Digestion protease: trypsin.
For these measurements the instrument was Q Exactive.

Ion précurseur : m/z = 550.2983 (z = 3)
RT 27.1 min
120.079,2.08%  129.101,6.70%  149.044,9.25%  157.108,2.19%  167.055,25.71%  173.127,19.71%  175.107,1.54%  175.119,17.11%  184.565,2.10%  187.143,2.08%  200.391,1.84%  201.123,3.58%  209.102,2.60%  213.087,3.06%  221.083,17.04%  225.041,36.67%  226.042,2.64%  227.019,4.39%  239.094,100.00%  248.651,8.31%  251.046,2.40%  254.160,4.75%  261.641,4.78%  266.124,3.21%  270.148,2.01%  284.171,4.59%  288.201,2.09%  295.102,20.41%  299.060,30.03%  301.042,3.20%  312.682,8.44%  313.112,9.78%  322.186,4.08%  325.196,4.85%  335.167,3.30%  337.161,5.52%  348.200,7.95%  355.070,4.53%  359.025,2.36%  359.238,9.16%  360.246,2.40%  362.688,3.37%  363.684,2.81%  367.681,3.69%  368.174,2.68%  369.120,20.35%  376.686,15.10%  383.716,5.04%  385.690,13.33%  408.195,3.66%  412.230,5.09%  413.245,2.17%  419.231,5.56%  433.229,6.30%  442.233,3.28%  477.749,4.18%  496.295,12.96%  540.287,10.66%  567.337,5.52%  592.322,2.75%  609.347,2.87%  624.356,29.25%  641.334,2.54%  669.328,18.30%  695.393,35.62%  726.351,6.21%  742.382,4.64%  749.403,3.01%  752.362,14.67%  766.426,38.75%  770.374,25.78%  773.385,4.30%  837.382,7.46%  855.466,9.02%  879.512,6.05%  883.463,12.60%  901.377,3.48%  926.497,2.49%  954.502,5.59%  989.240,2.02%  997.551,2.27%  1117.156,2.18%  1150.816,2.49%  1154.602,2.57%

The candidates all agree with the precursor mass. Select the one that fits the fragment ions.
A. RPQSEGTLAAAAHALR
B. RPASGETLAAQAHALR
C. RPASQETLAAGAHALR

Answer: C
Number of matched b and y ions: 8 for A, 19 for B and 26 for C.

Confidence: near certain
Fragment matches: 157.108 is y1-H2O, 175.119 is y1, 209.102 is int(AH), 248.651 is y4++, 254.160 is b2, 261.641 is b5-H2O++, 266.124 is int(GAH), 284.171 is y5++, 288.201 is y2, 312.682 is y6++, 322.186 is int(HAL), 325.196 is b3, 335.167 is b6++, 337.161 is int(AGAH), 348.200 is y7++, 359.238 is y3, 376.686 is b7-H2O++, 383.716 is y8++, 385.690 is b7++, 412.230 is b4, 433.229 is b8-H2O++, 442.233 is b8++, 477.749 is b9++, 496.295 is y4, 540.287 is b5, 567.337 is y5, 624.356 is y6, 641.334 is a6, 669.328 is b6, 695.393 is y7, 742.382 is a7, 749.403 is y8-NH3, 752.362 is b7-H2O, 766.426 is y8, 770.374 is b7, 855.466 is a8, 879.512 is y9, 883.463 is b8, 926.497 is a9, 954.502 is b9